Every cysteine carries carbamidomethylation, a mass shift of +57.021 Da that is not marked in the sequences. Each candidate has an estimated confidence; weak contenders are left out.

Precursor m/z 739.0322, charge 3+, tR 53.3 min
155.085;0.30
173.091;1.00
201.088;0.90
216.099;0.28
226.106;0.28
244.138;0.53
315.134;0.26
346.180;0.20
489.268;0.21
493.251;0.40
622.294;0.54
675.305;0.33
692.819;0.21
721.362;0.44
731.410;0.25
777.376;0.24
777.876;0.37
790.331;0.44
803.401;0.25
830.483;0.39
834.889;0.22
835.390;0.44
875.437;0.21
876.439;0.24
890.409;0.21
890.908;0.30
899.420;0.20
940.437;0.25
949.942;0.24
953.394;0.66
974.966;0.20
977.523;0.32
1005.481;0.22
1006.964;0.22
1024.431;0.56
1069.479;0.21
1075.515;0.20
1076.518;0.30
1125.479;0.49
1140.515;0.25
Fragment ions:
* 675.305 = y5
* 790.331 = y6 +D
* 953.394 = y7 +Y
* 1024.431 = y8 +A
* 1125.479 = y9 +T
* 830.483 = b8
* 977.523 = b9 +M(ox)
* 489.268 = b9++
Best match: IINHGPVVM(ox)ITAYDEENQR [fairly confident]
PTMs: oxidation on M9; Error: +0.4 ppm; Matched intensity: 25%; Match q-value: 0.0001; Protein: Flavin reductase like domain-containing protein (EHI_198610, C4LWQ7); Residues: 14-32; Species: Entamoeba histolytica; Measured neutral mass: 2214.075 Da; Residues the ladder does not order: I1-V8, E15-R19
Likely co-fragmented peptide: AENTQDGIDKAEAM(ox)VEFNGR (3+), giving b2 201.088, y3 346.180, y4 493.251, y5 622.294, y6 721.362

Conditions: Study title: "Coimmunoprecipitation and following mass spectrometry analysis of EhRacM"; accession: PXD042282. The sample was taken from Entamoeba histolytica HM-1:IMSS. Sample details: strain: HM-1:IMSS; material: trophozoites; genotype: empty vector (pEhEx-HA mock); treatment: DSP crosslinking; medium: BIS medium; extract: anti-HA co-immunoprecipitation eluate. The proteins were cleaved with trypsin. MS used: Orbitrap Fusion Lumos.